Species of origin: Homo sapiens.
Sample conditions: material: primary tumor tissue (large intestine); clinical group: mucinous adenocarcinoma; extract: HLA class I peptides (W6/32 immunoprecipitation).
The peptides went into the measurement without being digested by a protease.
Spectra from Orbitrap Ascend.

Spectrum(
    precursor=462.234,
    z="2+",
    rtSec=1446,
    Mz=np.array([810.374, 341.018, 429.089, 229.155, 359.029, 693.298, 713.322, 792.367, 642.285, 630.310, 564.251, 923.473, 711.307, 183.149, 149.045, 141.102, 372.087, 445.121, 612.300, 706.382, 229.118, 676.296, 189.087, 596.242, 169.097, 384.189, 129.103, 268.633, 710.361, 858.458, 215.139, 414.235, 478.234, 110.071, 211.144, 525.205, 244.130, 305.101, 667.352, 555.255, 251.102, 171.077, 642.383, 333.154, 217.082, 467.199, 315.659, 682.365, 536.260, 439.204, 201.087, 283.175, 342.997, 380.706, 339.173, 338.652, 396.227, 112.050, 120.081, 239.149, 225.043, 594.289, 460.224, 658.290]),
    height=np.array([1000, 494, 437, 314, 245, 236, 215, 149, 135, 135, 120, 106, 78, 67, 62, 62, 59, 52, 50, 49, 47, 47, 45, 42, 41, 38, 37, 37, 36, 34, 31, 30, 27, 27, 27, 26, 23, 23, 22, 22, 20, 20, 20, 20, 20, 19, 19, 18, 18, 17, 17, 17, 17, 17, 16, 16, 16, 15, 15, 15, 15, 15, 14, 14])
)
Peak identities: 110.071 immonium H; 183.149 a2; 211.144 b2; 229.118 y2-H2O; 339.173 b7²⁺; 384.189 y3; 555.255 y5; 564.251 int(PASNGH); 642.285 y6; 713.322 y7; 792.367 y8-H2O; 810.374 y8
Possible sequences:
* IPASNGHEV (very strong)
Formula: C39H62N12O14 | Calculated monoisotopic mass: 922.4508 Da | Explained intensity: 36% | Bonds covered: 6 of 8 | Protein match: Lymphoid enhancer-binding factor 1 (LEF1, Q9UJU2) | Residues: 64-72 | Species: Homo sapiens